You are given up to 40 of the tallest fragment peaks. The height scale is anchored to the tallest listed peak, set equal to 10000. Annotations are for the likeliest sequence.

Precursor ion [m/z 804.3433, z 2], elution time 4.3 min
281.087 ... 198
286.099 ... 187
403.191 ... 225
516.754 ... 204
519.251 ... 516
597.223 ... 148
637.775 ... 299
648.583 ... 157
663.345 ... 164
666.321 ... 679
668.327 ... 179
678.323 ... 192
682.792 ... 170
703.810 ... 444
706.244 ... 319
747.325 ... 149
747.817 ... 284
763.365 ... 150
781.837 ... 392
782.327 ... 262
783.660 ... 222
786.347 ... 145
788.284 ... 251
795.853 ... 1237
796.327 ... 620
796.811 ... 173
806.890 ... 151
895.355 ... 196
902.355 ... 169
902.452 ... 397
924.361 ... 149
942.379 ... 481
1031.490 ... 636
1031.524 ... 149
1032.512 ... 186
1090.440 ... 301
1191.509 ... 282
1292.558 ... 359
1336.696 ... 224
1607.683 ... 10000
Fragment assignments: y4 (519.251); y5 (666.321); y7 (902.452); y8 (1031.490); y9 (1191.509); y10 (1292.558); y11++ (703.810); y12++ (747.325); b6 (706.244); b8 (942.379); y6-NH3 (786.347); y10-H2O++ (637.775); b7-NH3 (788.284); b8-H2O (924.361); precursor (1607.683)
Sequence: [Carbamidomethyl]-GSNTC[Carbamidomethyl]EVHFENTR
Match probability: 0.80

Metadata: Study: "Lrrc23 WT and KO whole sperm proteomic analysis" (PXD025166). The specimen is from Mus musculus. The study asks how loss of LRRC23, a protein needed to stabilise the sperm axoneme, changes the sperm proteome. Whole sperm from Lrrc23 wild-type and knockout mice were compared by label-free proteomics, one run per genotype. Experimental condition: material: sperm; genotype: Lrrc23 knockout; extract: urea lysate, trypsin digest. The protein sample was treated with trypsin for digestion. Measurements were performed with timsTOF Pro as the instrument.